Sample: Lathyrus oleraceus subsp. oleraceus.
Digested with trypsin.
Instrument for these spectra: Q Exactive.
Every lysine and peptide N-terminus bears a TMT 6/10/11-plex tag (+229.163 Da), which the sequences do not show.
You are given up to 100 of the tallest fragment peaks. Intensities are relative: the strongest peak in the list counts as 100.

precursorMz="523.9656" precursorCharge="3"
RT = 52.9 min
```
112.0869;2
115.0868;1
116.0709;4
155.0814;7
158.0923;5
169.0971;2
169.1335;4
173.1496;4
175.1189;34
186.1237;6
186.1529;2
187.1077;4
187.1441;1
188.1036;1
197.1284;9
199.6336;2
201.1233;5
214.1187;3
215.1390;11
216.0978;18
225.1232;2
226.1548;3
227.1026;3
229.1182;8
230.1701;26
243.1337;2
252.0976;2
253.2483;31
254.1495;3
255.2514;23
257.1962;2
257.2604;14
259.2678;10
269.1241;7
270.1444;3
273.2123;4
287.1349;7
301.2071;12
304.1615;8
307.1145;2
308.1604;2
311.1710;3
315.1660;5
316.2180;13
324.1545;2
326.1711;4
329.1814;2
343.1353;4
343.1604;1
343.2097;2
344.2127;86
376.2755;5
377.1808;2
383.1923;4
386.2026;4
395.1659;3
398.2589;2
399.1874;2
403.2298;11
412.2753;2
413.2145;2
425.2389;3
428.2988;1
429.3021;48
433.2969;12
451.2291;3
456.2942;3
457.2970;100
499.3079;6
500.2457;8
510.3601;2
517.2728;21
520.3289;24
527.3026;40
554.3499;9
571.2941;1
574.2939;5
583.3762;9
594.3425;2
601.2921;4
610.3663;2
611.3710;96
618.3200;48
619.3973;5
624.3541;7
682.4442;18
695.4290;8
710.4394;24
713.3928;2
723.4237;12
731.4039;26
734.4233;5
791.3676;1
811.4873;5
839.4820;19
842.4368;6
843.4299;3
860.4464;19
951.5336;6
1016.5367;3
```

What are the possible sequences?
- NIPGVEITNVER: confident, 99%

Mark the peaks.
y(1) 175.1189, y(2) 304.1615, y(3) 403.2298, y(4) 517.2728, y(5) 618.3200, y(6) 731.4039, y(7) 860.4464, y(9) 1016.5367, b(1) 344.2127, b(2) 457.2970, b(3) 554.3499, b(4) 611.3710, b(5) 710.4394, b(6) 839.4820, y(1)-NH3 158.0923, y(2)-NH3 287.1349, y(3)-NH3 386.2026, y(4)-NH3 500.2457, y(5)-NH3 601.2921, y(6)-H2O 713.3928, y(7)-H2O 842.4368, b(4)-NH3 594.3425, a(1) 316.2180, a(2) 429.3021, a(4) 583.3762, a(5) 682.4442, a(6) 811.4873, int(PG) 155.0814, int(NV-CO) 186.1237, int(IT-CO) 187.1441, int(TN-CO) 188.1036, int(IT-H2O) 197.1284, int(VE-CO) 201.1233, int(NV) 214.1187, int(IT) 215.1390, int(TN) 216.0978, int(EI-H2O) 225.1232, int(VE) 229.1182, int(EI) 243.1337, int(PGV) 254.1495, int(ITN-H2O) 311.1710, int(TNV) 315.1660, int(ITN) 329.1814, int(NVE) 343.1604, int(PGVE) 383.1923, imm(R-NH3) 112.0869, cleaved tag 230.1701

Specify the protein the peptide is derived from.
60S ribosomal protein L4 (KIW84_024256, A0A9D4YIW7, Pisum sativum), residues 229 to 240 (not unique: other genes encoding it, 1).

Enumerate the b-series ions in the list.
b1, b2, b3, b4, b5 and b6.